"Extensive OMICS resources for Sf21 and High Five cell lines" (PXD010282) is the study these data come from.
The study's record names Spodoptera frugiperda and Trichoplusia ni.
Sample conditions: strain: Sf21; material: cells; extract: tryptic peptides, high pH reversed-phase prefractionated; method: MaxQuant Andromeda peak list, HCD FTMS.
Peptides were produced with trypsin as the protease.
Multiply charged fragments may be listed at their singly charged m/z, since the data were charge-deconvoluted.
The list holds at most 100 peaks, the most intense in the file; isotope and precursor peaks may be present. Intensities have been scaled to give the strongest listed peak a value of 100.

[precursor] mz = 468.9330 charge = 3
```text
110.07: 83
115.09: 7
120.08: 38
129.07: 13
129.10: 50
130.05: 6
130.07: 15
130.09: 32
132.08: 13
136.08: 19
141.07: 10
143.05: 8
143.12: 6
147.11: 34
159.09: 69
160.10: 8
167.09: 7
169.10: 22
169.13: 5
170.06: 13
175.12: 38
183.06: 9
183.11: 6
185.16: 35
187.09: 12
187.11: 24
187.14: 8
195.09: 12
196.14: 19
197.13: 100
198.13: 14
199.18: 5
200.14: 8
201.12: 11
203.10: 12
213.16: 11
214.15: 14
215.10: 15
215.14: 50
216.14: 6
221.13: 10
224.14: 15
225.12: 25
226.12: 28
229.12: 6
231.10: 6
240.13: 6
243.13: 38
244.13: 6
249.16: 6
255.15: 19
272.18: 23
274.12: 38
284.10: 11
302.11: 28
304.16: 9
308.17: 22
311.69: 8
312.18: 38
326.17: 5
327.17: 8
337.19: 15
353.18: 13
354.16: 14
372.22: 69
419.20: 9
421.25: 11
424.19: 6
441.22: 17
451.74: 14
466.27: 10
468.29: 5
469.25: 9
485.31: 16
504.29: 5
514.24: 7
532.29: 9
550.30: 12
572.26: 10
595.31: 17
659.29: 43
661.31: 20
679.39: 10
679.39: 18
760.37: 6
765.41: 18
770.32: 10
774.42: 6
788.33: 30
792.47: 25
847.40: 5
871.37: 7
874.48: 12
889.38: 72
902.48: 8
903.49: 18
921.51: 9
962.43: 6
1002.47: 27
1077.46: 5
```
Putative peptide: QLELELGHLPQK
Assignment confidence: confident, 99%
Also possible: -
Formula: C63H105N17O19; Calculated monoisotopic mass: 1403.7773 Da; Matched intensity: 28%; Cleavages seen: 7 of 11; Order not shown by the fragments: Q1-L4, P10-Q11
Labelled peaks: [(147.11, "y1"), (372.22, "y3"), (485.31, "y4"), (311.69, "y5^2+"), (679.39, "y6"), (792.47, "y7"), (921.51, "y8"), (129.10, "y1-18"), (130.09, "y1-17"), (224.14, "b2-18"), (225.12, "b2-17"), (353.18, "b3-18"), (354.16, "b3-17"), (466.27, "b4-18"), (595.31, "b5-18"), (765.41, "b7-18"), (902.48, "b8-18"), (451.74, "b8-18^2+"), (214.15, "a2"), (308.17, "int LGH"), (421.25, "int LGHL"), (110.07, "H immonium")]